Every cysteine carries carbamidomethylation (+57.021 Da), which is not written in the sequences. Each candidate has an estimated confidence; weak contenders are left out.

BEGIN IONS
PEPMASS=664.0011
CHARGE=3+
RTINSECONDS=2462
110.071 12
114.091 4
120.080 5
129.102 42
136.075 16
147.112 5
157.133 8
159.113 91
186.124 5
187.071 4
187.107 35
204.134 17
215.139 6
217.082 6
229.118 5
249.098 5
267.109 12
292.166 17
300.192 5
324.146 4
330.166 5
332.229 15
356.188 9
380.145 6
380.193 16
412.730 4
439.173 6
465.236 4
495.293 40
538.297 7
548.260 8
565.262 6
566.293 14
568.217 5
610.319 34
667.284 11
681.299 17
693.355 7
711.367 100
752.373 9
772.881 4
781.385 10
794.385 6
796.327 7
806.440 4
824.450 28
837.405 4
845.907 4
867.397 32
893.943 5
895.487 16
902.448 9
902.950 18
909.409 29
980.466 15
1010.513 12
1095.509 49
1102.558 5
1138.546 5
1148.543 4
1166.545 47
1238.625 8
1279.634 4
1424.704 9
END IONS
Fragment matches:
- 147.112: y1
- 204.134: y2
- 332.229: y3
- 495.293: y4
- 610.319: y5
- 711.367: y6
- 356.188: y6^2
- 824.450: y7
- 412.730: y7^2
- 895.487: y8
- 1010.513: y9
- 1238.625: y11
- 1424.704: y12
- 781.385: y13^2
- 845.907: y14^2
- 902.448: y15^2
- 187.107: b2
- 300.192: b3
- 566.293: b5
- 752.373: b6
- 867.397: b7
- 1095.509: b9
- 548.260: b9^2
- 1166.545: b10
- 1279.634: b11
- 893.943: b15^2
- 129.102: y1-H2O
- 186.124: y2-H2O
- 693.355: y6-H2O
- 806.440: y7-H2O
- 1148.543: b10-H2O
- 159.113: a2
- 538.297: a5
- 1138.546: a10
- 187.071: internal DA
- 215.139: internal LT
- 217.082: internal TD
- 229.118: internal DL
- 249.098: internal EH-H2O
- 267.109: internal EH
- 292.166: internal YK
- 324.146: internal HW
- 330.166: internal LTD
- 380.145: internal TDY
- 380.193: internal IEH
- 439.173: internal HWD
- 568.217: internal EHWD
- 110.071: imm H
- 136.075: imm Y
- 902.950: y15^2 13C
Peptide candidates:
  SVIEHWDLDALTDYKGK, 99%
Elemental formula: C90H136N22O29; Monoisotopic mass: 1988.9844 Da; Precursor mass error: -1.4 ppm; Matched intensity: 87%; Residues the ladder does not order: S1-V2

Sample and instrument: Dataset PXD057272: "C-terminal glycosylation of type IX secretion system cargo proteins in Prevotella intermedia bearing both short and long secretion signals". The sample was obtained from Prevotella intermedia ATCC 25611 = DSM 20706. Sample details: strain: ATCC 25611; medium: brain-heart infusion and tryptic soy broth with hemin, vitamin K and cysteine; time: 24 h growth. Proteolytic enzyme: trypsin. These spectra were measured on Orbitrap Fusion Lumos.